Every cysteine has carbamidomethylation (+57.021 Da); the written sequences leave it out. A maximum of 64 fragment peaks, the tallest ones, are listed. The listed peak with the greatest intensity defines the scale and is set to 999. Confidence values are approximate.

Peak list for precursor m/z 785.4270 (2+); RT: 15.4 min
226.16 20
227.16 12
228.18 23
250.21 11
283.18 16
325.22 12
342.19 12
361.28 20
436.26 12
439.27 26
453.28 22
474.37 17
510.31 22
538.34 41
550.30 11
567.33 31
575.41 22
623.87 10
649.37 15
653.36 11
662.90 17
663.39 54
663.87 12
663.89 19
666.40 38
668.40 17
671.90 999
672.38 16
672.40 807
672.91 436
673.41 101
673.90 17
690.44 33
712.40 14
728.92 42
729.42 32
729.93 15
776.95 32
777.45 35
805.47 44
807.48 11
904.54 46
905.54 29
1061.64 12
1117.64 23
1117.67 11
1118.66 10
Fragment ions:
ion	m/z
y13(2+)	671.90
y8	904.54
y7	805.47
y14(2+)	728.92
b7	666.40
y6	690.44
b6	567.33
y8 M+1	905.54
b2	228.18
y11	1117.64
y5	575.41
b5	510.31
b4	453.28
y3	361.28
y4	474.37
Suggested sequence: LNPQGGVVDDTIITK 0.99
PTMs: none | Chemical formula: C68H116N18O24 | Taxon: Saccharomyces cerevisiae | Observed mass: 1568.839 Da | Order not fixed by the main ion series: P3-Q4, I13-K15

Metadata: The sample was taken from Saccharomyces cerevisiae. Label-free proteomics of vacuoles isolated from wild-type and vps35Δ (retromer-deficient) Saccharomyces cerevisiae BY4741 cells harvested at stationary phase. The aim is to identify retromer cargoes that accumulate on vacuoles when retromer fails and that promote vacuolar membrane curvature linked to lipid droplet degradation. Sample conditions: strain: BY4741; material: isolated vacuoles; genotype: wild type; time: stationary phase. Proteins were cut into peptides with trypsin. Expect fragment mass errors of up to 0.5 m/z.